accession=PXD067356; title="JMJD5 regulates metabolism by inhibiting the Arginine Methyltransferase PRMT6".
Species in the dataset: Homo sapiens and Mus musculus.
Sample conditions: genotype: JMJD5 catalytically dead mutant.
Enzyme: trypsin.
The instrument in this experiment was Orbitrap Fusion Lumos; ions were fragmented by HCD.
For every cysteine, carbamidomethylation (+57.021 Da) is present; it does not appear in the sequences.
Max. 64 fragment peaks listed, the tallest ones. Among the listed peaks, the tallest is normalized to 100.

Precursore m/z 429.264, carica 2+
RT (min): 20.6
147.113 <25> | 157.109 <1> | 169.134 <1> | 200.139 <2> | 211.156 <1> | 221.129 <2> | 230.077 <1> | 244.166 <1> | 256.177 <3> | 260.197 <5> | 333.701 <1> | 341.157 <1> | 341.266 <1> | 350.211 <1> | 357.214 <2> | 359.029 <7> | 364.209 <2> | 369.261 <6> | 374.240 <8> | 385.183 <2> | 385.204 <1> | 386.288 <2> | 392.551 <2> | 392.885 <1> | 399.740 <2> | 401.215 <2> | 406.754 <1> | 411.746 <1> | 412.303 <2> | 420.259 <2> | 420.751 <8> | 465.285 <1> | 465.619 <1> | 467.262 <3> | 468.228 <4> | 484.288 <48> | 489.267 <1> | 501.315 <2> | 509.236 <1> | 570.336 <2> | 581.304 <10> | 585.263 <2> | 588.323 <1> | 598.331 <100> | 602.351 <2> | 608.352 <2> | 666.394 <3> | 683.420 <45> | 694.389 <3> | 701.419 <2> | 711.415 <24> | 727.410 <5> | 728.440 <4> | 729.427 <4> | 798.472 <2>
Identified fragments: 147.113: y1, 260.197: y2, 374.240: y3, 489.267: y4, 602.351: y5, 701.419: y6, 256.177: b2, 369.261: b3, 484.288: b4, 598.331: b5, 711.415: b6, 357.214: y3-NH3, 467.262: b4-NH3, 581.304: b5-NH3, 694.389: b6-NH3, 341.266: a3, 570.336: a5, 683.420: a6, 420.259: prec-H2O^2+, 420.751: prec-NH3^2+, 230.077: int(DN)
Leading candidate: RVLDNIK 99%
Mods: none
Chemical formula: C37H68N12O11
Matched intensity: 81%
Bond coverage: 6 of 6
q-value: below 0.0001
Order taken from the database: none